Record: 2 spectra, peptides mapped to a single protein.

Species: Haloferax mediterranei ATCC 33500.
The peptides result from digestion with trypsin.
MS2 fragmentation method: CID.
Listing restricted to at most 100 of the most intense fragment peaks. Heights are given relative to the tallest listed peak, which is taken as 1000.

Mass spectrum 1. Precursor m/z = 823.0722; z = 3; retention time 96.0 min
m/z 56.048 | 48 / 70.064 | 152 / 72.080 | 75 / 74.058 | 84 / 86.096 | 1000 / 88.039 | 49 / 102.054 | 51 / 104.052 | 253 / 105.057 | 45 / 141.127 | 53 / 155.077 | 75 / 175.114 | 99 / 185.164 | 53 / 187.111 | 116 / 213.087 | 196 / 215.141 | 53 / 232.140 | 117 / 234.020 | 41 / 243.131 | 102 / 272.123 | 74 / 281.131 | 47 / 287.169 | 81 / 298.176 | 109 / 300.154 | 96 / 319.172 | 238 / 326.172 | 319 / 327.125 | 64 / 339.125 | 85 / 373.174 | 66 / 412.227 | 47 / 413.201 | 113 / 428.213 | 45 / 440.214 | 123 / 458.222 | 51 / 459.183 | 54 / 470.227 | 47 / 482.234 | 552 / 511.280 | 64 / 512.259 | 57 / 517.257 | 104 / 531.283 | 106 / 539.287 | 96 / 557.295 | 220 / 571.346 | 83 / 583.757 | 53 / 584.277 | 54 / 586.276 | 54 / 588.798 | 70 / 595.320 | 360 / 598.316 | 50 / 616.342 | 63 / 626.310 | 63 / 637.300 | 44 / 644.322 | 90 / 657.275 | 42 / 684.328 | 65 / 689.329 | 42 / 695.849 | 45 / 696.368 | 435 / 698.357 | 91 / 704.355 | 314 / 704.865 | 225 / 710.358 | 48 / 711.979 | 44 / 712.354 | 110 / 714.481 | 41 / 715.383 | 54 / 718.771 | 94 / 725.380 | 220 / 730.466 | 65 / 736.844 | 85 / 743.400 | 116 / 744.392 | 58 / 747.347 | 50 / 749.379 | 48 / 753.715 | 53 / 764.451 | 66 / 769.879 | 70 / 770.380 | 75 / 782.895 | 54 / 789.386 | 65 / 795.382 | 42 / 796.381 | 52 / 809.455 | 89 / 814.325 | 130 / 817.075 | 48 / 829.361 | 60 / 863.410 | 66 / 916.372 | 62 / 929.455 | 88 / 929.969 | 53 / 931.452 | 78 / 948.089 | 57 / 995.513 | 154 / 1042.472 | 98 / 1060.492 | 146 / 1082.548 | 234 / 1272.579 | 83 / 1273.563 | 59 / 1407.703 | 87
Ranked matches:
  EITGGVSVADMPDLSGELTLYSGR 99%
What each peak is:
- P immonium, 70.064
- V immonium, 72.080
- L/I immonium, 86.096
- D immonium, 88.039
- a1, 102.054
- M immonium, 104.052
- int PD, 213.087
- a2, 215.141
- y2, 232.140
- b2, 243.131
- int GEL, 300.154
- y3, 319.172
- b3-H2O, 326.172
- int PDLS, 413.201
- b5-H2O, 440.214
- b5, 458.222
- int PDLSG, 470.227
- y4, 482.234
- b6-H2O, 539.287
- b6, 557.295
- y5, 595.320
- y11^2, 598.316
- b7-H2O, 626.310
- b7, 644.322
- y13-NH3^2, 695.849
- y6, 696.368
- y13^2, 704.355
- b8-H2O, 725.380
- b8, 743.400
- y14^2, 769.879
- y14^2 isotope, 770.380
- y7, 809.455
- parent-H2O^3, 817.075
- b10, 929.455
- y9, 995.513
- b11-H2O, 1042.472
- b11, 1060.492
- y10, 1082.548
- b13, 1272.579
- y13, 1407.703

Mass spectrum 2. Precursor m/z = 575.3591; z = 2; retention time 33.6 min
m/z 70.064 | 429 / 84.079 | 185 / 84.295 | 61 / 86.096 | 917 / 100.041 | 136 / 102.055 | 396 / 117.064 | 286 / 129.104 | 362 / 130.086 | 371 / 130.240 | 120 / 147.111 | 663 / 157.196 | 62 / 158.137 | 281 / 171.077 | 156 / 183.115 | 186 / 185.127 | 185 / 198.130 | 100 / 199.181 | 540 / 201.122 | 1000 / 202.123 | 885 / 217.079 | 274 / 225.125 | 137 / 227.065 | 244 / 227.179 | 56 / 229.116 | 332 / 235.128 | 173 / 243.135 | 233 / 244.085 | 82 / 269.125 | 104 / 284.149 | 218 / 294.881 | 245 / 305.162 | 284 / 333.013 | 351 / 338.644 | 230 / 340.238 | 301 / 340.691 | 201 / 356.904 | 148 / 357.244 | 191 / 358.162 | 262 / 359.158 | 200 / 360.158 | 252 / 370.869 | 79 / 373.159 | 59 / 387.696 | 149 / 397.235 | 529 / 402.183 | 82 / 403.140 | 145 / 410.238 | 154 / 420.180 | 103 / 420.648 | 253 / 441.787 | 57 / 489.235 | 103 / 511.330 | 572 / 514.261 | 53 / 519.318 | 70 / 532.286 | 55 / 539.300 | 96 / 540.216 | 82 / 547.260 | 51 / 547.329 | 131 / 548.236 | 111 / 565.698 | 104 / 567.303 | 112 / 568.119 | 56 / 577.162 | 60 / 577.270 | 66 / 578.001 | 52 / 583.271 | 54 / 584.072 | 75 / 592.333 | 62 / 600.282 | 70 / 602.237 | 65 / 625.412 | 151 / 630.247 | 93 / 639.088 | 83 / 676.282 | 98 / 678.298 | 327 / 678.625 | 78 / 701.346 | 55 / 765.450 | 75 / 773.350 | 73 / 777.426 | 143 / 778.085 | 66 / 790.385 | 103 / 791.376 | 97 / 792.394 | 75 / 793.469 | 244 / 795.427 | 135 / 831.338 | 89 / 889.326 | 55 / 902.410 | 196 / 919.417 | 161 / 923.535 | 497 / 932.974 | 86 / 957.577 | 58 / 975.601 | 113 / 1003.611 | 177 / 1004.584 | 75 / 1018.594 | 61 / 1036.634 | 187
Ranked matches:
  ILAGRPNAPLK 95%
What each peak is:
- P immonium, 70.064
- K-NH3 immonium, 84.079
- L/I immonium, 86.096
- y1-NH3, 130.086
- y1, 147.111
- a2, 199.181
- b2, 227.179
- y3, 357.244
- b8^2, 397.235
- b5, 511.330
- b8, 793.469
- y9, 923.535
- a10, 975.601
- b10, 1003.611
- y10, 1036.634

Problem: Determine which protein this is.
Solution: ABC-type iron(III) transport system,substrate-binding protein (sfuA, I3R5I9).

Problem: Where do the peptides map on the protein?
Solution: EITGGVSVADMPDLSGELTLYSGR (64-87), ILAGRPNAPLK (280-290).

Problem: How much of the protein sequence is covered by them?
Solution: In residues: 35 of 387, or 9%.